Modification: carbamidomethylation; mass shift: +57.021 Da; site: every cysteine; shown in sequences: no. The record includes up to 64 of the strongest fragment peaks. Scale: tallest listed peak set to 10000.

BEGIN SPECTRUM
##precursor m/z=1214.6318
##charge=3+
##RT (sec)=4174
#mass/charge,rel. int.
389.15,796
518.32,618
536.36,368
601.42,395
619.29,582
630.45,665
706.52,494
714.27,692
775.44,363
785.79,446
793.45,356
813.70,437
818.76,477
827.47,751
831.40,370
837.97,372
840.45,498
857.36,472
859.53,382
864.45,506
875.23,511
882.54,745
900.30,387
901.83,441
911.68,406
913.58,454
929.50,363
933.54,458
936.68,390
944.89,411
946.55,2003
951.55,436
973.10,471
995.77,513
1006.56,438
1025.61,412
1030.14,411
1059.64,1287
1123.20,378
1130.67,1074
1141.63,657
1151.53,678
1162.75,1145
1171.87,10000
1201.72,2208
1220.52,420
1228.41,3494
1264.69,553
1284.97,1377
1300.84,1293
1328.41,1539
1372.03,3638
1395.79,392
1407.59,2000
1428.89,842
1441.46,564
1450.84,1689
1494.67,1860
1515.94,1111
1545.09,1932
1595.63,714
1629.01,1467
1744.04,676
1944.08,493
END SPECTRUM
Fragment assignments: 536.36 is b5-H2O, 601.42 is y11^2, 630.45 is y5, 859.53 is y7, 882.54 is b9-H2O, 946.55 is y8, 1030.14 is y19^2, 1059.64 is y9, 1123.20 is y21^2, 1130.67 is y10, 1162.75 is b23-H2O^2 or y22-H2O^2, 1171.87 is y22^2 or b23^2, 1201.72 is y11, 1228.41 is y23^2, 1284.97 is y24^2, 1300.84 is y12, 1328.41 is y25^2, 1372.03 is y26^2, 1407.59 is y27^2, 1428.89 is y13, 1450.84 is y28^2, 1494.67 is y29^2, 1515.94 is y14, 1545.09 is y30^2, 1595.63 is y31^2, 1629.01 is y15, 1744.04 is y16, 1944.08 is y18
Top hit: SYTTTTSSASSLLPSVDSLDLSQVAAISNDLKTIR (confidence 0.99)
Chemical formula: C155H261N41O59
Intensity explained: 72%
Backbone bonds with an ion: 23 of 34
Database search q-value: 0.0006
Precursor neutral mass: 3640.874 Da

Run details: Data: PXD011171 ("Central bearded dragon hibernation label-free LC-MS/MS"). The sample was taken from Pogona vitticeps. The enzyme used for digestion was trypsin. Analysis was carried out on Orbitrap Fusion Lumos. Fragment masses are of low resolution, good to about 0.5 m/z.